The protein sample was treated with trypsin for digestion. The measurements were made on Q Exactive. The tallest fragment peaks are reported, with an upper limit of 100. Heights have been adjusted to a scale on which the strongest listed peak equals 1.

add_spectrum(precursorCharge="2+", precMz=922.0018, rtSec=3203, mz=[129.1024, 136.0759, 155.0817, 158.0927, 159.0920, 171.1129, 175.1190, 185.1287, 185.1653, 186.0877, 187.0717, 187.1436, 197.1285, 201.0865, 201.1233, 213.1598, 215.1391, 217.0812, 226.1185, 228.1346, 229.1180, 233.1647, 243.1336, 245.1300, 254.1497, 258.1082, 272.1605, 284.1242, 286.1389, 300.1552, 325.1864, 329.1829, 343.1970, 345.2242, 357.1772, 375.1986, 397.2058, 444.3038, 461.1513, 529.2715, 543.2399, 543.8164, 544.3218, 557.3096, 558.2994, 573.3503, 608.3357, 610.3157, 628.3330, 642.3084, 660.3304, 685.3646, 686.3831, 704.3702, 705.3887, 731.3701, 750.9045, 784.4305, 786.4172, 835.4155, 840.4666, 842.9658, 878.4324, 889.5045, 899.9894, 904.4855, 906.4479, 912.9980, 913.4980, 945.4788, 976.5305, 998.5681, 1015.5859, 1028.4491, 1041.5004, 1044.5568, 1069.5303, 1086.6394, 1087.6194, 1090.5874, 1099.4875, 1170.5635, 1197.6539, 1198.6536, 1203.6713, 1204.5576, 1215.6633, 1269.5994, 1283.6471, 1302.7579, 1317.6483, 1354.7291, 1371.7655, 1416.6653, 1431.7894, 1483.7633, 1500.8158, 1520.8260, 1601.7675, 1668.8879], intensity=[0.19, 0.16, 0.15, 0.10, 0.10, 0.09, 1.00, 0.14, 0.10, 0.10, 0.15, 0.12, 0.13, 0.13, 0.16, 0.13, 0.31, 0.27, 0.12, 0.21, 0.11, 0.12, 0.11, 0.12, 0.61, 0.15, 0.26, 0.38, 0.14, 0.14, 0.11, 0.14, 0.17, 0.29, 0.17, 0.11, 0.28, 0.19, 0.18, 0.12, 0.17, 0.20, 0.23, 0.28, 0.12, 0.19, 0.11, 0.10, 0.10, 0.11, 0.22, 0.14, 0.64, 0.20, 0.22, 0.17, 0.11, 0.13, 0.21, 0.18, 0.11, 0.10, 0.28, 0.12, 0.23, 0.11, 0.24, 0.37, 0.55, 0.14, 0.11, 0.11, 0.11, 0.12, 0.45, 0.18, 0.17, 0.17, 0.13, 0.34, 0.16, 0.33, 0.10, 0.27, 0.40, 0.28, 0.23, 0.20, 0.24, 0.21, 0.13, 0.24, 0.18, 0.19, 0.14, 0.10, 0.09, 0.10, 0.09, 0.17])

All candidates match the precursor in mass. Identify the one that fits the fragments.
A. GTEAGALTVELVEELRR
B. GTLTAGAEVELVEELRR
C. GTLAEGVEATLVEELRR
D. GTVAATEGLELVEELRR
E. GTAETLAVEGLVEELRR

GTLAEGVEATLVEELRR, option C.

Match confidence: very high
What each peak is: 175.12 [y1+], 444.30 [y3+], 573.35 [y4+], 1015.59 [y8+], 1086.64 [y9+], 543.82 [y9++], 1215.66 [y10+], 608.34 [y10++], 1371.77 [y12+], 686.38 [y12++], 1500.82 [y13+], 750.90 [y13++], 786.42 [y14++], 842.97 [y15++], 272.16 [b3+], 343.20 [b4+], 529.27 [b6+], 628.33 [b7+], 1668.89 [b16+], 158.09 [y1-NH3+], 685.36 [y5-NH3+], 784.43 [y6-NH3+], 998.57 [y8-NH3+], 1197.65 [y10-H2O+], 1198.65 [y10-NH3+], 1354.73 [y12-NH3+], 1483.76 [y13-NH3+], 254.15 [b3-H2O+], 325.19 [b4-H2O+], 610.32 [b7-H2O+], 913.00 [precursor-H2O++], 913.50 [precursor-NH3++], 258.11 [internal AEG], 286.14 [internal EGV], 300.16 [internal VEA], 357.18 [internal AEGV], 544.32 [y9++ iso1]
Another precursor seems to contribute: SEEDVLTYAMFPDIGR (2+, m/z 921.93): 217.08 [b2+], 345.22 [y3+], 461.15 [b4+], 704.37 [y6+], 835.42 [y7+], 906.45 [y8+], 1170.56 [y10+], 1283.65 [y11+]